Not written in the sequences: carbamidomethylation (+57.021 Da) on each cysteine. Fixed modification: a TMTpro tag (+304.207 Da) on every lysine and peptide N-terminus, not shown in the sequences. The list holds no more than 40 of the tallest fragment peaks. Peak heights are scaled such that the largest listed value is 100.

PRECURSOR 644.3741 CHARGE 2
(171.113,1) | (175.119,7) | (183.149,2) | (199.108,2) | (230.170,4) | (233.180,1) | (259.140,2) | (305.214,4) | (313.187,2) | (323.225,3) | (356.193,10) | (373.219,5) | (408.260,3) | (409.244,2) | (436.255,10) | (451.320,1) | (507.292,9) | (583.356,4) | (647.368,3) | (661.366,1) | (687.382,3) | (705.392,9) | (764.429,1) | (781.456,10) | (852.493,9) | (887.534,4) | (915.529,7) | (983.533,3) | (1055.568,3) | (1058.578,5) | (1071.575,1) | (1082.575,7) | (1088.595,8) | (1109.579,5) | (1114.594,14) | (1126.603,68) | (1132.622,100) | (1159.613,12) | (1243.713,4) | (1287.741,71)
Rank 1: MAPTPIPTR (99%)
Mods: only the fixed ones
Formula: C51[13C]7H99N13[15N]2O15S
Backbone bonds with an ion: 5 of 8
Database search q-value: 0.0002
Protein: Drebrin (Dbn1, Q07266)
Measured neutral mass: 1286.734 Da
Fragment annotation: precursor at 1287.741, y7 at 781.456, y3-17 at 356.193, b1 at 436.255, b2 at 507.292, b4 at 705.392, y8 at 852.493, y1 at 175.119, b6 at 915.529, y3 at 373.219, cleaved tag at 305.214, y5 at 583.356, a6 at 887.534, b4-18 at 687.382, a1 at 408.260, y2-17 at 259.140, int(PTPI) at 409.244, y7-17 at 764.429

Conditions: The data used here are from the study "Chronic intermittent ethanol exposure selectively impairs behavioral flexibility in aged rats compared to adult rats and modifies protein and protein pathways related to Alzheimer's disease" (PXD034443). The sample comes from Rattus norvegicus. Conditions of this sample: material: hippocampus; time: young adult (8 weeks old at start); tmt mix: ethanol gavage and water gavage rats; fraction: 8. The sample was digested using trypsin. For these measurements the instrument was Q Exactive HF.